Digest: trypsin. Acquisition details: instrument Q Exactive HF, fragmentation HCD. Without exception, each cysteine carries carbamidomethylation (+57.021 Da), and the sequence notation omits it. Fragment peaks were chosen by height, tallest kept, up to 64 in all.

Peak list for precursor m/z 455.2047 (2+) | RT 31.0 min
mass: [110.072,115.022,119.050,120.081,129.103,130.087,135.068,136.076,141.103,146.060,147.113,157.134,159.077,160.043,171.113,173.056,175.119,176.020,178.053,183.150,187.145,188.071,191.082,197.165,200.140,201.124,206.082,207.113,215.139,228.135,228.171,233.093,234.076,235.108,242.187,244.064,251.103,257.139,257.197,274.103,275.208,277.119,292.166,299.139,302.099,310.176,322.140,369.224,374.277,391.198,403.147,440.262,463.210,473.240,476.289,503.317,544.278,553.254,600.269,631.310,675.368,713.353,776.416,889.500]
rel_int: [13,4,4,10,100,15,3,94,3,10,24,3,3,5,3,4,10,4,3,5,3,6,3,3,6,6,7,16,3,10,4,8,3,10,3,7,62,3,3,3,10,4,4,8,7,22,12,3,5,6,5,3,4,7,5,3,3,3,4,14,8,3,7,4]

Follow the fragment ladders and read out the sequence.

A neutral mass of 908.395 Da follows from the precursor at m/z 455.2047 with charge 2+.

The y series goes from the C-terminus, and its starting value is water plus a proton (19.018):
y1 147.113: +128.095 = K
y2 310.176: +163.063 = Y
y3 473.240: +163.064 = Y
y4 544.278: +71.038 = A
y5 631.310: +87.032 = S
Last y -> MH+ (whole peptide): 278.09 = a gap that fits D + Y, or F + M, or M + M(+15.99) (order open)

These steps get as far as (278.09 Da)SAYYK, leaving the gaps open.

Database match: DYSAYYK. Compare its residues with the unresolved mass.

DY accounts for the 278.09 gap (calc. 278.090).
The peptide's calculated mass is 908.392 Da.

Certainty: almost certain
Fragment assignments:
- 147.113: y1
- 310.176: y2
- 473.240: y3
- 544.278: y4
- 631.310: y5
- 129.103: y1-H2O
- 130.087: y1-NH3
- 292.166: y2-H2O
- 251.103: a2
- 322.140: internal YSA
- 136.076: imm(Y)
Likely also present: LKYALTGDEVKK/3 at m/z 455.60, with b2 242.187, y2 275.208, y3 374.277, b4 476.289, y4 503.317, y6 675.368, y7 776.416, y8 889.500